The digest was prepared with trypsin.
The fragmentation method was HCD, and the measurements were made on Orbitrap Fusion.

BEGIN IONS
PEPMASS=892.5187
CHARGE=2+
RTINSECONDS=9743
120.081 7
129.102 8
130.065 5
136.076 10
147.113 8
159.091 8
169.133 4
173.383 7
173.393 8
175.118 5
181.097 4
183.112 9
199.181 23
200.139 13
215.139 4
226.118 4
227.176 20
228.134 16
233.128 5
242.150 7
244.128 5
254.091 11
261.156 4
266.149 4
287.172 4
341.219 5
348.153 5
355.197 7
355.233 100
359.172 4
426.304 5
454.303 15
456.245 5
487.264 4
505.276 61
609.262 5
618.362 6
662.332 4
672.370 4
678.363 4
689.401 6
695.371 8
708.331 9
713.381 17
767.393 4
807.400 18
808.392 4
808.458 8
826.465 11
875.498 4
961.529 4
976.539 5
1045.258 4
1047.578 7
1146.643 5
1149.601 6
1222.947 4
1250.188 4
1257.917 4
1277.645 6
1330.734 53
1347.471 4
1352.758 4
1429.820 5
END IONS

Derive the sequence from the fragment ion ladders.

The precursor, m/z 892.5187 with charge state 2+, has neutral mass 1783.023 Da.

The y ladder begins at 19.018 (water plus a proton) and is read from the C-terminus:
y1 147.113: +128.095 = K
y2 261.156: +114.043 = N
y4 505.276: +244.120 = tentatively F + P, or L/I + M, order unknown
y5 618.362: +113.086 = L/I
y6 689.401: +71.039 = A
y ion 875.498: +186.097 = tentatively W, or S + V, order unknown
y ion 976.539: +101.041 = T
y ion 1047.578: +71.039 = A
y ion 1146.643: +99.065 = V
y ion 1330.734: +184.091 = tentatively P + S, order unknown
y ion 1429.820: +99.086 = V
MH+ - last y ion: 354.21 = a gap, not read here

b ions: N-terminus first, starting mass one proton (1.007):
b2 227.176: +226.169 = maybe L/I + L/I
b3 355.233: +128.057 = Q
b4 454.303: +99.070 = V

Result: [226.169]QV[184.091]VAT[186.097]AL[244.120]NK, incomplete where a mass is shown. L is written for L/I.

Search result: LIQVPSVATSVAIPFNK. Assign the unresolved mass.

226.169 Da is LI, whose residues add up to 226.168.
184.091 Da is PS, whose residues add up to 184.085.
186.097 Da is SV, whose residues add up to 186.100.
244.120 Da is PF, whose residues add up to 244.121.
The whole peptide comes to 1783.024 Da, against 1783.023 measured.

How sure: 99%
Peaks accounted for: 120.081 is imm. F, 129.102 is y1-H2O, 147.113 is y1, 199.181 is a2, 200.139 is int. QV-CO, 227.176 is b2, 228.134 is int. QV, 242.150 is int. IQ, 244.128 is y2-NH3, 261.156 is y2, 341.219 is int. IQV, 355.197 is int. PSVA, 355.233 is b3, 359.172 is int. PFN, 426.304 is a4, 454.303 is b4, 456.245 is int. PSVAT, 487.264 is y4-H2O, 505.276 is y4, 618.362 is y5, 672.370 is y6-NH3, 689.401 is y6, 875.498 is y8, 976.539 is y9, 1047.578 is y10, 1146.643 is y11, 1330.734 is y13, 1429.820 is y14